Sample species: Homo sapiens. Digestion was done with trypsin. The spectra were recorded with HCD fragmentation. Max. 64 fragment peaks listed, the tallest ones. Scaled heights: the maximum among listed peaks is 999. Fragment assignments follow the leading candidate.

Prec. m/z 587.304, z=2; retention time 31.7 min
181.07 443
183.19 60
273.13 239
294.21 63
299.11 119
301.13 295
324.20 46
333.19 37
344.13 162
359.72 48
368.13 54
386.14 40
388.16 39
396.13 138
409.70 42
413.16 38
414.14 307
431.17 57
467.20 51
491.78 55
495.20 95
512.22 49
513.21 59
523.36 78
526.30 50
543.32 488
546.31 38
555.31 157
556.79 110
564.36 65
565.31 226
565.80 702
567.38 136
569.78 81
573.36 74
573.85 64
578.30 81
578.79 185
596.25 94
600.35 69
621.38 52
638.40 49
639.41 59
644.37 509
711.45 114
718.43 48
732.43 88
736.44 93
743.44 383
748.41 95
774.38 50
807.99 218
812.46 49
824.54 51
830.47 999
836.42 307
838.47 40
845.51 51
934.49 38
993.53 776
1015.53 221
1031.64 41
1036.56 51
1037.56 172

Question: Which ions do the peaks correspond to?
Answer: b1 181.07, y3 333.19, b2 344.13, b3-H2O 413.16, b3 431.17, b4-H2O 512.22, y5-NH3 526.30, y5 543.32, p-H2O(2+) 578.30, p-NH3(2+) 578.79, y6 644.37, y7 743.44, y8-H2O 812.46, y8 830.47, y9 993.53

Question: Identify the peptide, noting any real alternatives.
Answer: [Carbamyl]-HYSVTPLGTR (99%)

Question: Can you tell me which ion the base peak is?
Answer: The peak at m/z 830.47 belongs to y8, i.e. the last 8 residues (SVTPLGTR), charge 1+.